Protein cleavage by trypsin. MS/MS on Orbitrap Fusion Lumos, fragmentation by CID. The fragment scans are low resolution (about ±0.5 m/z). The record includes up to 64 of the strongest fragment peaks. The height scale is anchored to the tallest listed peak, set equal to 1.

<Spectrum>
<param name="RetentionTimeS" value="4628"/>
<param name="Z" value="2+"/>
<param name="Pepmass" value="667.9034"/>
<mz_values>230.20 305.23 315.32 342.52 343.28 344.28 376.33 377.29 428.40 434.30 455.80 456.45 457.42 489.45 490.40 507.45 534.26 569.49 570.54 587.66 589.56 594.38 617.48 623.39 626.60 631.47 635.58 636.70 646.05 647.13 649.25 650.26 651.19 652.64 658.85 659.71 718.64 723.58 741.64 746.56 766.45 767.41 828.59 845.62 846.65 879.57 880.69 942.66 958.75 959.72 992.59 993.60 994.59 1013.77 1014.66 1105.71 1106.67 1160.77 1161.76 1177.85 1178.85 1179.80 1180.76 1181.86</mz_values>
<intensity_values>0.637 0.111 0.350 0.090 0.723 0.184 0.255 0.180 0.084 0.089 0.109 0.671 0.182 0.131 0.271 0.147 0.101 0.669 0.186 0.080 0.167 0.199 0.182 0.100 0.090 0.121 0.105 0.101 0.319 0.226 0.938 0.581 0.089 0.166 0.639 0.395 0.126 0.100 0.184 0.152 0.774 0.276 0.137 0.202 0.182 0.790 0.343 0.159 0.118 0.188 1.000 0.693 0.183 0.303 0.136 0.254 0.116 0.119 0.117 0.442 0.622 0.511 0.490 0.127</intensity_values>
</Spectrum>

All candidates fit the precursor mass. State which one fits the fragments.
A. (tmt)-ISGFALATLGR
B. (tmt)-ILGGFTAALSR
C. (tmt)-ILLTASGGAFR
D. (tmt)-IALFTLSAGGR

Result: C, (tmt)-ILLTASGGAFR.

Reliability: 99%
Labelled peaks:
y10+	992.59
y9+	879.57
y8+	766.45
b1+	343.28
y10+ 13C	993.60
b2+	456.45
b3+	569.49
precursor-H2O++	658.85
a1+	315.32
y9+ 13C	880.69
b9+	1013.77
y8+ 13C	767.41
y6+	594.38
b3+ 13C	570.54
b5+	741.64
b2+ 13C	457.42
b8+	942.66
y5+	507.45
b6+	828.59
b9+ 13C	1014.66
b10+	1160.77
y2-NH3+	305.23
b5-H2O+	723.58
a2+	428.40